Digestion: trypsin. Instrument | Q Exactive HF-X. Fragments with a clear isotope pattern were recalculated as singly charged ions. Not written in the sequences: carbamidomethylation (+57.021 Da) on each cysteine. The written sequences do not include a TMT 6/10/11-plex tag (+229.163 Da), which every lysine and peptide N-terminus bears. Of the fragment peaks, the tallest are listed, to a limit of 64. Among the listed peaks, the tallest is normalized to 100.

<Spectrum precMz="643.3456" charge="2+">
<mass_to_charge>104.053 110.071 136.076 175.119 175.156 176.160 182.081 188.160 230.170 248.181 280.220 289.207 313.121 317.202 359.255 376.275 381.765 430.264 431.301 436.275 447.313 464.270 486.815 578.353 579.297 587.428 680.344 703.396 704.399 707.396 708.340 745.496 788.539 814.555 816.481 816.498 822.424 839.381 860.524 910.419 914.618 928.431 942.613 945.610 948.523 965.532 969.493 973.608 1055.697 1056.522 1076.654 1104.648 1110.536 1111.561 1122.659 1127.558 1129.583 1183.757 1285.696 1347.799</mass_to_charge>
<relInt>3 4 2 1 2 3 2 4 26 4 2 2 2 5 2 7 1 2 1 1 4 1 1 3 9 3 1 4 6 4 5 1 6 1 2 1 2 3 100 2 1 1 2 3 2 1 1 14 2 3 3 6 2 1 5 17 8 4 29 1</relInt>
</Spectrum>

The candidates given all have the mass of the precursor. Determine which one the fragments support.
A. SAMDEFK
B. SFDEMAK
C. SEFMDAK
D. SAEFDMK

Answer: B

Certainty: 99%
Peak identities: y1 = 376.275; y2 = 447.313; y3 = 578.353; y4 = 707.396; y5 = 822.424; y6 = 969.493; b1 = 317.202; b2 = 464.270; b3 = 579.297; b4 = 708.340; b5 = 839.381; b6 = 910.419; a1 = 289.207; a2 = 436.275; a4 = 680.344; immonium M = 104.053; intact tag = 230.170